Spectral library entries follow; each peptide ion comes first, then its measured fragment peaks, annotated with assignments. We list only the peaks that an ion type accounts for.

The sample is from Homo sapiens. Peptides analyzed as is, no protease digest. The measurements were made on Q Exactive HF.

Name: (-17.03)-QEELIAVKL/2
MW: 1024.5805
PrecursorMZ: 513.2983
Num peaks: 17
72.081 13 immonium V
84.045 14 a1
84.081 31 immonium K-NH3
86.097 100 immonium L/I
102.055 21 immonium E
132.101 11 y1
213.086 5 a2
228.171 7 internal-VK
241.081 21 b2
243.132 5 internal-EL
243.170 9 y2-NH3
260.196 47 y2
359.266 6 y3
370.123 35 b3
430.300 15 y4
455.212 10 a4
483.207 17 b4
Posterior probability: 0.99

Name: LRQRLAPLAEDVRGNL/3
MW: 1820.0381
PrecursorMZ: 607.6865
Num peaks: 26
132.101 7 y1
253.165 9 b2-NH3
270.192 5 b2
277.678 11 b4 2+
282.181 5 internal-LAP
334.221 6 b5 2+
361.226 13 b6-NH3 2+
369.738 9 b6 2+
409.751 14 b7-NH3 2+
537.326 7 b4-NH3
558.334 64 y5
569.992 100 y15 3+
574.844 9 b10 2+
575.346 10 b10 2+ iso1
602.016 9 parent-NH3 3+
632.361 90 b11 2+
650.414 9 b5-NH3
673.358 11 y6
721.448 33 b6-NH3
751.428 6 b13-NH3 2+
802.402 10 y7
836.967 7 b15-NH3 2+
837.462 13 b15-NH3 2+ iso1
873.442 24 y8
986.513 8 y9
1083.575 13 y10
Posterior probability: 0.99

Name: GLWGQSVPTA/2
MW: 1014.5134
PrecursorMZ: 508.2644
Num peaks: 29
72.081 20 immonium V
74.060 17 immonium T
84.045 4 immonium Q-NH3
86.097 54 immonium L/I
90.055 12 y1
101.071 9 immonium Q
143.117 45 a2
153.102 2 b2-H2O
159.091 100 immonium W
171.112 43 b2
173.092 4 y2-H2O
181.097 6 internal-PT-H2O
186.087 5 internal-GQ
191.102 31 y2
197.127 2 internal-VP
199.107 45 internal-PT
244.107 6 internal-WG
255.108 12 internal-GQS-H2O
270.143 28 y3-H2O
273.118 6 internal-GQS
288.154 87 y3
357.191 4 b3
372.164 13 internal-WGQ
387.223 2 y4
414.213 3 b4
629.300 3 b6
710.362 3 b7-H2O
711.348 2 b7-NH3
728.370 3 b7
Posterior probability: 0.99